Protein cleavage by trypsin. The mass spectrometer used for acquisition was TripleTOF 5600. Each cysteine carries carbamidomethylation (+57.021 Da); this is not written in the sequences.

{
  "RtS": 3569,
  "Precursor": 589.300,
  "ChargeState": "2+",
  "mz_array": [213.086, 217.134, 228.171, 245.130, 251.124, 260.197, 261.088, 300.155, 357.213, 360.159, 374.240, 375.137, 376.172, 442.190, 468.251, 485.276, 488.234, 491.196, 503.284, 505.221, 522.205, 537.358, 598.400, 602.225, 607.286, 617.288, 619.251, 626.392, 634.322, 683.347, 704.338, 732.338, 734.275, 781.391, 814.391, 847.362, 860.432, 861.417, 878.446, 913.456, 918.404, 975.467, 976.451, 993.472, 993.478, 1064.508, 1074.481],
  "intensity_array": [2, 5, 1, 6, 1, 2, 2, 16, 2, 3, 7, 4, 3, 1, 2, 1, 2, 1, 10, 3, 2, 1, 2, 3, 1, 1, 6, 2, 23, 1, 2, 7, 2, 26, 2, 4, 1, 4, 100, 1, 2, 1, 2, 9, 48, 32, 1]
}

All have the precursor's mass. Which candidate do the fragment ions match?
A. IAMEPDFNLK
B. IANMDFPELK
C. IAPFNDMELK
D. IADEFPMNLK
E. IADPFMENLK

E. Matched ions (b and y): 5 for A, 4 for B, 4 for C, 7 for D and 10 for E.

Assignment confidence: secure
Annotation:
ion	m/z
y2	260.197
y3	374.240
y4	503.284
y5	634.322
y6	781.391
y7	878.446
y8	993.472
y9	1064.508
b3	300.155
b8	918.404
y3-NH3	357.213
y4-H2O	485.276
y7-H2O	860.432
y7-NH3	861.417
y8-H2O	975.467
y8-NH3	976.451
y8-H2O^2+	488.234
internal DP	213.086
internal PF-CO	217.134
internal PF	245.130
internal ME	261.088
internal DPF	360.159
internal MEN	375.137
internal PFM	376.172
internal DPFM	491.196
internal FMEN	522.205
internal PFMEN	619.251
internal PFMENL	732.338